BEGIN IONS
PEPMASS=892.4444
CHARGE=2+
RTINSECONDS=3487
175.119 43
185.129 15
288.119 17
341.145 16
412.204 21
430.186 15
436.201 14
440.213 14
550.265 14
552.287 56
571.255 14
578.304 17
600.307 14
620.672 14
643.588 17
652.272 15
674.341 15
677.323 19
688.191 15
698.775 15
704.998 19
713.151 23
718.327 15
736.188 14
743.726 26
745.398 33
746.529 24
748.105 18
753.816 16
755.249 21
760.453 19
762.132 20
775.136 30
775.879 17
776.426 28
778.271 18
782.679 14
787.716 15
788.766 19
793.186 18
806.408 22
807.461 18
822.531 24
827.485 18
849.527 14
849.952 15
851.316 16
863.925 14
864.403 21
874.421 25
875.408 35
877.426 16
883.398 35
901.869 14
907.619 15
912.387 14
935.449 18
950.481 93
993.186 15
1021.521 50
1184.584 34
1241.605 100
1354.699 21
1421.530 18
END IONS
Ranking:
  AASEALGYAPFQQFQR | 90%
Mass error: +3.0 ppm | Share of listed intensity explained: 27% | Backbone bonds with an ion: 7 of 15 | Source protein: Uncharacterized protein (TGME49_290605, S8EX51) | Location: 476-491 | Protein's organism: Toxoplasma gondii | Observed mass: 1782.874 Da
Annotated peaks:
175.119: y1
288.119: internal-ASE
341.145: b4-H2O
578.304: y4
950.481: y7
1021.521: y8
1184.584: y9
1241.605: y10
1354.699: y11

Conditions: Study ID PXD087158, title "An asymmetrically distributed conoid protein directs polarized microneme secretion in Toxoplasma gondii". The biological source of the sample is Toxoplasma gondii ME49. Conditions of this sample: extract: streptavidin enrichment of biotinylated proteins, in-gel tryptic digest. The proteins underwent trypsin digestion.